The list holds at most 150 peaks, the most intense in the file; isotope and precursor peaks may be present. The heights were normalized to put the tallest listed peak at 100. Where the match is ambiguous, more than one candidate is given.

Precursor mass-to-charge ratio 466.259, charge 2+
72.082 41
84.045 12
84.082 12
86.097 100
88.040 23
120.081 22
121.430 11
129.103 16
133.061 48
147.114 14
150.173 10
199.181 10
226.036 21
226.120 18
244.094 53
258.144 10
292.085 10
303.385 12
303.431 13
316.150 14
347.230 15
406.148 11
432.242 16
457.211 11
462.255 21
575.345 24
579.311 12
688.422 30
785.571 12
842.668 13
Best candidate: DQIIDSLK (prob. 95%)
Calculated mass: 930.5022 Da | Backbone bonds with an ion: 5 of 7 | From protein: SCY1-like protein 2 (Scyl2, Q8CFE4) | Species: Mus musculus | Residues whose order the peaks leave open: D1-Q2, S6-L7
Annotation: Q-NH3 immonium at 84.045, K-NH3 immonium at 84.082, L/I immonium at 86.097, a1 at 88.040, y1-H2O at 129.103, y1 at 147.114, b2 at 244.094, IDS internal at 316.150, y3 at 347.230, y4 at 462.255, y5 at 575.345, y6 at 688.422

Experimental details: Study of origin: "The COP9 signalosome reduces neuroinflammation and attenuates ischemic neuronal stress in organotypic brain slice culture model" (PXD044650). The sample is from Mus musculus. The sample: strain: BV2; material: BV2 microglial cells lysate; time: 6 h. The sample was digested using trypsin. What were the spectra measured on? Q Exactive HF.